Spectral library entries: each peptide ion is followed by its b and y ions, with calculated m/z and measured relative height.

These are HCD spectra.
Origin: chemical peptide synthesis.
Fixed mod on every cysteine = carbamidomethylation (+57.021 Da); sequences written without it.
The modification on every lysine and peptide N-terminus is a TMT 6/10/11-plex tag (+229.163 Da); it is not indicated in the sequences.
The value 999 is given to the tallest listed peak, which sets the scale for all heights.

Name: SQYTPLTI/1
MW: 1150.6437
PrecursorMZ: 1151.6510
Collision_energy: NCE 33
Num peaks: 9
233.150 50 y2
317.202 140 b1
443.286 90 y4
445.261 509 b2
544.334 30 y5
608.324 709 b3
709.372 999 b4
919.509 200 b6
1020.556 100 b7

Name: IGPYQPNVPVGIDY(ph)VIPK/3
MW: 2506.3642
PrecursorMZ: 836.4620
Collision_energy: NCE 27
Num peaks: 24
237.168 10 y2++
343.254 20 b1
376.276 80 y1
400.276 10 b2
473.328 999 y2
586.413 200 y3
607.325 10 y8++
660.392 30 b4
685.481 70 y4
705.386 500 y10++
754.920 30 y11++
788.450 350 b5
860.468 60 y13++
928.511 40 y5
999.546 70 b7
1043.538 90 y6
1098.615 569 b8
1156.622 10 y7
1213.643 40 y8
1294.736 100 b10
1312.712 10 y9
1351.757 30 b11
1409.764 80 y10
1464.841 40 b12

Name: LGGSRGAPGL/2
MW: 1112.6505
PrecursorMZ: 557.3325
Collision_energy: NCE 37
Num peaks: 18
132.102 40 y1
189.123 40 y2
286.176 999 y3
343.254 230 b1
350.719 230 b5++
357.213 50 y4
379.230 110 b6++
400.276 40 b2
414.748 230 b7++
457.297 40 b3
463.274 60 b8++
491.785 120 b9++
544.329 60 b4
570.336 20 y6
700.430 20 b5
714.389 30 y8
771.411 390 y9
828.489 30 b7

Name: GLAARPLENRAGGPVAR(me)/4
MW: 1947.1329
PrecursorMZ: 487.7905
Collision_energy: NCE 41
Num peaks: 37
189.135 729 y1
228.650 180 y4++
257.161 30 y5++
260.172 150 y2
287.192 230 b1
321.190 20 y7++
349.729 360 b5++
359.240 170 y3
398.256 30 b6++
399.241 30 y8++
400.276 669 b2
417.570 60 y12+++
436.596 90 b10+++
454.798 200 b7++
456.262 509 y9++
456.293 20 y4
471.313 999 b3
479.283 30 b12+++
493.283 50 y14+++
498.290 260 b13+++
513.314 180 y5
516.962 50 y15+++
519.319 380 b8++
520.783 230 y10++
530.641 80 b14+++
542.350 440 b4
554.657 400 y16+++
563.663 100 b15+++
570.336 490 y6
576.340 250 b9++
577.325 360 y11++
587.342 50 b16+++
625.852 999 y12++
641.373 390 y7
739.421 30 y14++
746.931 60 b13++
880.510 40 b16++

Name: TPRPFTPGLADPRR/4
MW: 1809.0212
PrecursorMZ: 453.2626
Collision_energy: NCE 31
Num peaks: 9
175.119 60 y1
214.640 999 y3++
292.690 10 b3++
331.220 20 y2
542.311 20 b8++
598.853 20 b9++
634.372 20 b10++
691.886 500 y12++
1226.664 10 y11

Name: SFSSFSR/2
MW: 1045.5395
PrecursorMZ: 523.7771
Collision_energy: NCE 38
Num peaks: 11
175.119 999 y1
262.151 60 y2
317.202 160 b1
464.271 100 b2
496.251 50 y4
551.303 200 b3
583.283 110 y5
638.335 539 b4
730.352 120 y6
785.403 210 b5
872.435 200 b6

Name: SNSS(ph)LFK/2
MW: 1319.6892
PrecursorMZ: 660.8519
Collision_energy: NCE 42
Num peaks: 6
317.202 529 b1
376.276 999 y1
431.245 470 b2
518.277 200 b3
523.344 430 y2
636.428 200 y3

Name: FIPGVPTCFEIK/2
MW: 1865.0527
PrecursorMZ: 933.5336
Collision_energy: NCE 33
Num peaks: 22
376.276 200 y1
377.239 709 b1
489.360 120 y2
490.323 999 b2
562.305 100 y7++
587.375 20 b3
611.839 10 y8++
618.402 50 y3
644.397 110 b4
688.876 120 y10++
743.465 300 b5
745.418 40 y11++
765.471 40 y4
925.501 40 y5
941.566 10 b7
1026.549 20 y6
1123.602 350 y7
1222.670 20 y8
1279.692 30 y9
1376.745 340 y10
1489.829 30 y11
1490.792 30 b11

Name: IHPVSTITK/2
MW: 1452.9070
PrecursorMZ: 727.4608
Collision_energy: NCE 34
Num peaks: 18
343.254 649 b1
376.276 150 y1
477.323 220 y2
480.313 889 b2
487.808 60 y7++
556.337 280 y8++
577.366 30 b3
590.407 70 y3
676.434 70 b4
691.455 90 y4
763.466 30 b5
778.487 240 y5
864.514 40 b6
877.556 120 y6
974.608 999 y7
977.598 30 b7
1078.646 20 b8
1111.667 220 y8